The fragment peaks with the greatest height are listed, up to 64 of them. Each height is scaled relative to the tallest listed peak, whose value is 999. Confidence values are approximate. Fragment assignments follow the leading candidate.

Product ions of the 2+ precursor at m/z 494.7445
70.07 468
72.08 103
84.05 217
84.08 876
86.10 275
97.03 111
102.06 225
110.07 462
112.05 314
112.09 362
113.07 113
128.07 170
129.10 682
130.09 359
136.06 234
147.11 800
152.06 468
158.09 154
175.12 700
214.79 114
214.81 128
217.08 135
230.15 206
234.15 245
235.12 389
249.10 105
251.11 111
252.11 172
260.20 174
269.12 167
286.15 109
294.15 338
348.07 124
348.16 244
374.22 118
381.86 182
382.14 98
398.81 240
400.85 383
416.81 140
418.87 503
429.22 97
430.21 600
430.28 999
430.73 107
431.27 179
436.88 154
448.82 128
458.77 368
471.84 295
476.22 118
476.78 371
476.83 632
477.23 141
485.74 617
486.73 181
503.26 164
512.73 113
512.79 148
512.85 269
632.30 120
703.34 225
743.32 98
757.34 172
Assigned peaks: 175.12 y(1)+; 374.22 y(3)+; 503.26 y(4)+; 632.30 y(5)+; 703.34 y(6)+; 286.15 b(2)+; 158.09 y(1)-NH3+; 269.12 b(2)-NH3+; 102.06 a(1)+; 485.74 parent-H2O++; 84.05 immonium E-H2O; 112.09 immonium R-NH3
Candidate sequences:
1. ERAEEQAR	99%
Elemental formula: C38H65N15O16
Error: +1.1 ppm
Explained intensity: 18%
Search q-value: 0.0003
Protein: Spliceosome-associated protein CWC15 homolog (CWC15, Q9P013)
Residues: 139-146
Organism: Homo sapiens

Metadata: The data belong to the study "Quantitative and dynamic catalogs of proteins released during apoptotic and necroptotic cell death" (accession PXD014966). The sample analysed here came from Homo sapiens. Recorded for this sample: time: 1 h; method: label-free. The protease here was trypsin. Precursors were fragmented using HCD.